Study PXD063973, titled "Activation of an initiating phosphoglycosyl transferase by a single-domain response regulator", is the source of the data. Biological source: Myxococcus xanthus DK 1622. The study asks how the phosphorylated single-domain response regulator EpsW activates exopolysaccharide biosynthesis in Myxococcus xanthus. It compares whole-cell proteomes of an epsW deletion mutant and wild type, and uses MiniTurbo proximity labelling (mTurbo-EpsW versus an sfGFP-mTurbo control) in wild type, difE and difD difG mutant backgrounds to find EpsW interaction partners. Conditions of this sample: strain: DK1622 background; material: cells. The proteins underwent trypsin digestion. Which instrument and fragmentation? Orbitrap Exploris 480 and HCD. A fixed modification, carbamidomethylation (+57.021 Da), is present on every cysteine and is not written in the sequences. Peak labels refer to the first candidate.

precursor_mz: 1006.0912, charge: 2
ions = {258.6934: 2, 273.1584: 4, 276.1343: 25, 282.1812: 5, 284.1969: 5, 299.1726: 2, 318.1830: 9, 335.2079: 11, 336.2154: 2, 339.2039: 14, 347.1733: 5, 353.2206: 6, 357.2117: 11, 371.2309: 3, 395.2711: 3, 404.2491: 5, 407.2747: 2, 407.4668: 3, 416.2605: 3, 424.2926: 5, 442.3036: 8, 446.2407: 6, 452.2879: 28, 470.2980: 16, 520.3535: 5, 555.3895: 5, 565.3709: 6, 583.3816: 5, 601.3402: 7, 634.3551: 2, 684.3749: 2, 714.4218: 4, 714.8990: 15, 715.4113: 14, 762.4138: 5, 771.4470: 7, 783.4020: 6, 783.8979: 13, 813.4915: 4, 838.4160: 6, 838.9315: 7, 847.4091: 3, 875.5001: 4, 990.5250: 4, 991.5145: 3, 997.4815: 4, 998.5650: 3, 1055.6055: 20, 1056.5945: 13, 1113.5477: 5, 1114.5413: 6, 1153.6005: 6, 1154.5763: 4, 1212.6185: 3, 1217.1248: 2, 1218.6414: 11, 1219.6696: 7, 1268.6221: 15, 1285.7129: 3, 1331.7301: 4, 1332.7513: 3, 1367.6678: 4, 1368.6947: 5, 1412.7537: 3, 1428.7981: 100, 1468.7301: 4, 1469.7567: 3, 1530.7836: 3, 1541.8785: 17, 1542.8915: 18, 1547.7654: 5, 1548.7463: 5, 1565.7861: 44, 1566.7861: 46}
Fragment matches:
y3 +QLR	416.2605
y5 +GQ	601.3402
y6 +I	714.4218
y7 +V	813.4915
y9 +GQ	998.5650
y10 +G	1055.6055
y11 +Y	1218.6414
y12 +L	1331.7301
y13 +P	1428.7981
y13^2	714.8990
y14 +L	1541.8785
y14^2	771.4470
b3 +LGI	284.1969
b4 +S	371.2309
b5 +V	470.2980
b6 +L	583.3816
b4-H2O	353.2206
b5-H2O	452.2879
b6-H2O	565.3709
a5	442.3036
a6	555.3895
int IGQ	299.1726
int GISV	357.2117
y14 iso1	1542.8915
Call: LGISVLPLYGGQVIGQQLR (confidence 99%)
Monoisotopic mass: 2010.1626 Da; Backbone bonds with an ion: 12 of 18; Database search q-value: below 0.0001; Protein match: DEAD-box ATP-dependent RNA helicase RhpA (deaD, Q1D5I0); Precursor neutral mass: 2010.168 Da